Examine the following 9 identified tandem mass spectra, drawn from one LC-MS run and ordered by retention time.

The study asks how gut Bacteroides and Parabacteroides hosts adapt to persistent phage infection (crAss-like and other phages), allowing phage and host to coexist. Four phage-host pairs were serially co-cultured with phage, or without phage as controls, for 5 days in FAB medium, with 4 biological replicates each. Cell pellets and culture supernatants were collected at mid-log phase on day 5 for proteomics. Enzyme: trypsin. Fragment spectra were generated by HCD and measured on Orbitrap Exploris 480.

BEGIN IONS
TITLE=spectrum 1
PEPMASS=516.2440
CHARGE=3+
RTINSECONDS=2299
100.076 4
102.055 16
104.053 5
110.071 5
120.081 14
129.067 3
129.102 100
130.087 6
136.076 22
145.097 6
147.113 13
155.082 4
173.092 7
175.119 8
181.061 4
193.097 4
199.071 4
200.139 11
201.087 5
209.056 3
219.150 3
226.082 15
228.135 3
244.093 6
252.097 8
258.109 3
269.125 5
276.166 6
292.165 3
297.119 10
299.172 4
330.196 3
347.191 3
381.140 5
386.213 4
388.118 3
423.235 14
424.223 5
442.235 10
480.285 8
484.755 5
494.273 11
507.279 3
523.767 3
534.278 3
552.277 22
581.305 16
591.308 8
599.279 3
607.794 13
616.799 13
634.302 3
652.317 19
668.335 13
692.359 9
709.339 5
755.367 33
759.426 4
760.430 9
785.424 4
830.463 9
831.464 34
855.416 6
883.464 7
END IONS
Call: ENAEGYKSSSAFTR (99%)
Chemical formula: C65H99N19O25; Calculated monoisotopic mass: 1545.7059 Da; Precursor mass error: +2.7 ppm; Cleavages seen: 13 of 13; Order taken from the database: none
Marked peaks: 102.055 (a1), 120.081 (Imm-F), 136.076 (Imm-Y), 173.092 (int AE-28), 175.119 (y1), 201.087 (int AE), 226.082 (b2-18), 244.093 (b2), 258.109 (int AEG), 276.166 (y2), 292.165 (int YK), 297.119 (b3-18), 423.235 (y3), 442.235 (y8^2+), 494.273 (y4), 523.767 (y9^2+), 552.277 (y10^2+), 581.305 (y5), 607.794 (y11-18^2+), 616.799 (y11^2+), 652.317 (y12^2+), 668.335 (y6), 709.339 (y13^2+), 755.367 (y7), 883.464 (y8)

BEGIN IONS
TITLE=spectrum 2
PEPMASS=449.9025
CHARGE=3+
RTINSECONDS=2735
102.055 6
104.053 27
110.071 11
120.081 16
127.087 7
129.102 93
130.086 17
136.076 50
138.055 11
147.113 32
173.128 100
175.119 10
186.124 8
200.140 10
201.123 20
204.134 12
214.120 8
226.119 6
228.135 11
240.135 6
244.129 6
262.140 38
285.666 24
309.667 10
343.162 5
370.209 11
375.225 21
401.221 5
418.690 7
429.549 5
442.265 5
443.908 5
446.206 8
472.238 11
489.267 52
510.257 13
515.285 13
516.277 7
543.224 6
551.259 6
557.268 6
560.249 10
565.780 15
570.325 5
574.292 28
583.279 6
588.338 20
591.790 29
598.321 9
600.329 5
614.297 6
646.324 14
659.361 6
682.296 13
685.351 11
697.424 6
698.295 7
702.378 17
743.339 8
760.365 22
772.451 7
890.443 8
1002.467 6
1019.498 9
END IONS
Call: SLKEGMNVNLDK (99%)
Chemical formula: C56H98N16O20S; Calculated monoisotopic mass: 1346.6864 Da; Precursor mass error: -0.5 ppm; Cleavages seen: 10 of 11; Order taken from the database: S1-L2
Marked peaks: 102.055 (Imm-E), 104.053 (Imm-M), 129.102 (y1-18), 130.086 (y1-17), 147.113 (y1), 173.128 (a2), 186.124 (int NV-28), 200.140 (int NL-28), 201.123 (b2), 214.120 (int NV), 228.135 (int NL), 244.129 (y2-18), 262.140 (y2), 285.666 (y5-18^2+), 343.162 (int NLD), 375.225 (y3), 446.206 (int KEGM), 472.238 (y4-17), 489.267 (y4), 515.285 (b5), 565.780 (y10-17^2+), 570.325 (y5-18), 574.292 (y10^2+), 588.338 (y5), 646.324 (b6), 685.351 (y6-17), 702.378 (y6), 743.339 (b7-17), 760.365 (b7), 890.443 (y8), 1002.467 (y9-17), 1019.498 (y9)

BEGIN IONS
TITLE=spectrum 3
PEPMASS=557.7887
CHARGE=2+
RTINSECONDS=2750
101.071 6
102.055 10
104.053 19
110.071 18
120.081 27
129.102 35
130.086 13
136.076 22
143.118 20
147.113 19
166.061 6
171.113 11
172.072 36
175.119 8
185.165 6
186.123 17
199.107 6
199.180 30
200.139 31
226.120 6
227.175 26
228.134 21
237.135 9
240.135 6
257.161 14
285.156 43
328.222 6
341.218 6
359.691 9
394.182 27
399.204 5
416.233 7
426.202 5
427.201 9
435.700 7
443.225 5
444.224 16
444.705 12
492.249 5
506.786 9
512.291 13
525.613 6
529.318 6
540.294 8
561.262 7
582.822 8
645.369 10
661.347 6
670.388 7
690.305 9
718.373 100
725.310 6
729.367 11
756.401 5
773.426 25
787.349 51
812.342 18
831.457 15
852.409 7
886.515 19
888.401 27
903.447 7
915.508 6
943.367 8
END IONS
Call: ILTPEEDAAR (99%)
Chemical formula: C47H79N13O18; Calculated monoisotopic mass: 1113.5666 Da; Precursor mass error: -3.4 ppm; Cleavages seen: 5 of 9; Order taken from the database: E6-A9
Marked peaks: 102.055 (Imm-E), 175.119 (y1), 199.180 (a2), 227.175 (b2), 328.222 (b3), 394.182 (y7^2+), 435.700 (y8-18^2+), 444.705 (y8^2+), 561.262 (y5), 690.305 (y6), 787.349 (y7), 888.401 (y8)

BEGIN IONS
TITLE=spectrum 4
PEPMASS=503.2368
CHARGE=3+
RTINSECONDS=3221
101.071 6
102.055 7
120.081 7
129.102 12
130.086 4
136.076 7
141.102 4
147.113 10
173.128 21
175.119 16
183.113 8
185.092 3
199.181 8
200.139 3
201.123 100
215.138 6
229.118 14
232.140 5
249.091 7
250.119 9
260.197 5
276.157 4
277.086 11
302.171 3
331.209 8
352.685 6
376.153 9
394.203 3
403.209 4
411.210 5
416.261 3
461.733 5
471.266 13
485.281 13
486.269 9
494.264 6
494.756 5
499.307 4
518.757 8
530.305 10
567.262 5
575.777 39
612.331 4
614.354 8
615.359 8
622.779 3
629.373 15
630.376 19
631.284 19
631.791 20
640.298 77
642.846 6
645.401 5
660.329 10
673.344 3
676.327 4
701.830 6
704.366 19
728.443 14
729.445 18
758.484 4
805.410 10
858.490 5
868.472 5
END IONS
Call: DLENNTMEVMRR (99%)
Chemical formula: C59H102N20O22S2; Calculated monoisotopic mass: 1506.6919 Da; Precursor mass error: -2.2 ppm; Cleavages seen: 6 of 11; Order taken from the database: D1-L2, M7-R11
Marked peaks: 102.055 (Imm-E), 175.119 (y1), 201.123 (a2), 229.118 (b2), 411.210 (y6^2+), 461.733 (y7^2+), 518.757 (y8^2+), 567.262 (y9-17^2+), 575.777 (y9^2+), 631.791 (y10-17^2+), 640.298 (y10^2+), 673.344 (y5-17)
Further peaks fit a co-eluting peptide: M[+15.9949]EVVNALGR/2 at m/z 502.76, with 232.140 (y2), 277.086 (b2), 376.153 (b3), 416.261 (y4), 530.305 (y5), 629.373 (y6), 728.443 (y7)

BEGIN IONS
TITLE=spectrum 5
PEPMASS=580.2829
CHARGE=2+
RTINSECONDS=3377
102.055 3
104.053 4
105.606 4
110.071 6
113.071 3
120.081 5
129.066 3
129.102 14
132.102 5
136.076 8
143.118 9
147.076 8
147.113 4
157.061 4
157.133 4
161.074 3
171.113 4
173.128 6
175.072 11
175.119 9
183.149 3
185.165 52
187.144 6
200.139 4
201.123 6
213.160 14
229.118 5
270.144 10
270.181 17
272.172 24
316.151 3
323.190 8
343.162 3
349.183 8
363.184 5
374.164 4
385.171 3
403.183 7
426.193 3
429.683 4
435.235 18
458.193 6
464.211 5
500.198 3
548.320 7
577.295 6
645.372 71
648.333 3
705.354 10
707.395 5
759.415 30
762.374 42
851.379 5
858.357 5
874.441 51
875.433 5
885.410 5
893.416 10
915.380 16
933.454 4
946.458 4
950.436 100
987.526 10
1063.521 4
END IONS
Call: VAHAM[+15.9949]M[+15.9949]GQGII (90%)
Chemical formula: C48H82N14O15S2; Calculated monoisotopic mass: 1158.5526 Da; Precursor mass error: -1.1 ppm; Cleavages seen: 4 of 10; Order taken from the database: V1-A2, H3-Q8
Marked peaks: 104.053 (Imm-M), 110.071 (Imm-H), 132.102 (y1), 143.118 (a2), 171.113 (b2), 429.683 (b8^2+), 458.193 (b9^2+), 851.379 (b9-64), 858.357 (b8), 915.380 (b9)

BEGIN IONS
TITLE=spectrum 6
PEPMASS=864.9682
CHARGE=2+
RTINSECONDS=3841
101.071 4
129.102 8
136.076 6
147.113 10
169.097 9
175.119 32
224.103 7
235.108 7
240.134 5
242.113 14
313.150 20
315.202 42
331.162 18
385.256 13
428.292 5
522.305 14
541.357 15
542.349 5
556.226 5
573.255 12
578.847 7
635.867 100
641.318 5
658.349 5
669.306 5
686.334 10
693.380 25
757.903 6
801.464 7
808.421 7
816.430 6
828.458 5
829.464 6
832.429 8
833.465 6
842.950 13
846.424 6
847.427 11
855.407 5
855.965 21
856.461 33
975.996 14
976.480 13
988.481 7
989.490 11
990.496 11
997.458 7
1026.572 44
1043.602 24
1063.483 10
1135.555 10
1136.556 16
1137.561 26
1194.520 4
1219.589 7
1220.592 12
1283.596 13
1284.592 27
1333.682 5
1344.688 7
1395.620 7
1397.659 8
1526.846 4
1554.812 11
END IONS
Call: LTEDNLPIYERPIR (99%)
Chemical formula: C77H125N21O24; Calculated monoisotopic mass: 1727.9206 Da; Precursor mass error: +0.7 ppm; Cleavages seen: 10 of 13; Order taken from the database: P7-I8, Y9-E10, P12-I13
Marked peaks: 136.076 (Imm-Y), 175.119 (y1), 385.256 (y3), 522.305 (y8^2+), 541.357 (y4), 556.226 (b5-17), 573.255 (b5), 578.847 (y9^2+), 635.867 (y10^2+), 669.306 (b6-17), 686.334 (b6), 693.380 (y11^2+), 757.903 (y12^2+), 808.421 (y13^2+), 816.430 (y6-17), 833.465 (y6), 855.965 (precursor-18^2+), 856.461 (precursor-17^2+), 1026.572 (y8-17), 1043.602 (y8), 1344.688 (b11), 1554.812 (b13)
Further peaks fit a co-eluting peptide: GTTAIM[+15.9949]FC[+57.0215]NTANLPAK/2 at m/z 863.42, with 147.113 (y1), 315.202 (y3), 331.162 (b4), 828.458 (y8), 1135.555 (y10)

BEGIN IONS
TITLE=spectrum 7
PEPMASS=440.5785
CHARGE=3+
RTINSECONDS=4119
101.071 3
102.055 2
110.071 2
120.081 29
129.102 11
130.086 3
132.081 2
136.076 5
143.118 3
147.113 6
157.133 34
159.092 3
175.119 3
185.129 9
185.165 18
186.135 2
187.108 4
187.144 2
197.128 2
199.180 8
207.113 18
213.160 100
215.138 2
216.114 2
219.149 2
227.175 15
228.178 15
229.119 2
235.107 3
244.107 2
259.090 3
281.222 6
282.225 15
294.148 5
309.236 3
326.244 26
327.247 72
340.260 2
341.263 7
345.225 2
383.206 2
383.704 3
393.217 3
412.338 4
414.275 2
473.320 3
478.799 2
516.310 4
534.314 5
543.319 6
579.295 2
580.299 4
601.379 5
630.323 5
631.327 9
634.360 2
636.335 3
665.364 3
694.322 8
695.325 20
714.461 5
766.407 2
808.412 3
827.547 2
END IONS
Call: SFEEIIQKGLR (90%)
Chemical formula: C59H98N16O18; Calculated monoisotopic mass: 1318.7245 Da; Precursor mass error: -8.2 ppm; Cleavages seen: 8 of 10; Order taken from the database: S1-F2, G9-L10
Marked peaks: 101.071 (Imm-Q), 102.055 (Imm-E), 120.081 (Imm-F), 175.119 (y1), 207.113 (a2), 235.107 (b2), 345.225 (y3), 414.275 (y7^2+), 473.320 (y4), 478.799 (y8^2+), 534.314 (y9-18^2+), 543.319 (y9^2+), 601.379 (y5), 714.461 (y6), 827.547 (y7)

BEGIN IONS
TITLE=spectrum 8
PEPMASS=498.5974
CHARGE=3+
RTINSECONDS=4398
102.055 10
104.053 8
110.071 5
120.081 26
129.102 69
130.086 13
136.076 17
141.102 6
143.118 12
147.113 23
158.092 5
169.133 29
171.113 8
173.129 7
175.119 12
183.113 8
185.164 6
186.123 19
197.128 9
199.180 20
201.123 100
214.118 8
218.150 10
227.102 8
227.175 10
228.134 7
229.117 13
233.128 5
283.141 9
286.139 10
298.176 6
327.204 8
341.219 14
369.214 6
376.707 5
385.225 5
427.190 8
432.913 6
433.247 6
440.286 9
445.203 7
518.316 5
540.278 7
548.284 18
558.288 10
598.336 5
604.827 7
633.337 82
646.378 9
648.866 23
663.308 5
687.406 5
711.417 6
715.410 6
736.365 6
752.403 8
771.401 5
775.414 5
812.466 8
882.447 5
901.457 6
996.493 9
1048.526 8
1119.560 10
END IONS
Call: DLGLVNTREMFAK (99%)
Chemical formula: C65H108N18O20S; Calculated monoisotopic mass: 1492.7708 Da; Precursor mass error: -0.3 ppm; Cleavages seen: 8 of 12; Order taken from the database: D1-L2, T7-M10
Marked peaks: 102.055 (Imm-E), 104.053 (Imm-M), 120.081 (Imm-F), 129.102 (y1-18), 130.086 (y1-17), 147.113 (y1), 183.113 (y3^2+), 201.123 (a2), 218.150 (y2), 229.117 (b2), 286.139 (b3), 327.204 (int LVN), 548.284 (y9^2+), 604.827 (y10^2+), 633.337 (y11^2+), 882.447 (y7), 996.493 (y8)

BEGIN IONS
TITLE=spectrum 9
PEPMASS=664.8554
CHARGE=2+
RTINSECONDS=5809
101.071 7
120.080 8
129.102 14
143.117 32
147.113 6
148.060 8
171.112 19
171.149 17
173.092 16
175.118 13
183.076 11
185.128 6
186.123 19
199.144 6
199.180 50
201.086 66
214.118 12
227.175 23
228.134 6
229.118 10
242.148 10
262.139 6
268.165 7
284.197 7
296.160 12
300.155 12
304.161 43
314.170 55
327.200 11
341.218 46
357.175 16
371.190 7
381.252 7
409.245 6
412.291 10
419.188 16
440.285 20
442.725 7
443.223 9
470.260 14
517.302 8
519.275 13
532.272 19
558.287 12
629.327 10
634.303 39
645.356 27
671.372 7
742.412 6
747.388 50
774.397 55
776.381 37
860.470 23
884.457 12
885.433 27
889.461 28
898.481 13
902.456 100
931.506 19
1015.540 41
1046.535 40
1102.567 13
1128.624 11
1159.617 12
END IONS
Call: EALIQEILDER (99%)
Chemical formula: C57H97N15O21; Calculated monoisotopic mass: 1327.6983 Da; Precursor mass error: -1.6 ppm; Cleavages seen: 9 of 10; Order taken from the database: E1-A2
Marked peaks: 101.071 (Imm-Q), 173.092 (a2), 175.118 (y1), 183.076 (b2-18), 185.128 (int AL), 201.086 (b2), 229.118 (int LD), 242.148 (int IQ), 296.160 (b3-18), 304.161 (y2), 314.170 (b3), 371.190 (int IQE), 409.245 (b4-18), 419.188 (y3), 442.725 (y7-18^2+), 443.223 (y7-17^2+), 532.272 (y4), 645.356 (y5), 774.397 (y6), 885.433 (y7-17), 902.456 (y7), 1015.540 (y8), 1128.624 (y9)
Further peaks fit a co-eluting peptide: IINVLGSDGKLAE/2 at m/z 664.87, with 148.060 (y1), 227.175 (b2), 341.218 (b3), 440.285 (b4), 776.381 (y8), 889.461 (y9), 1102.567 (y11)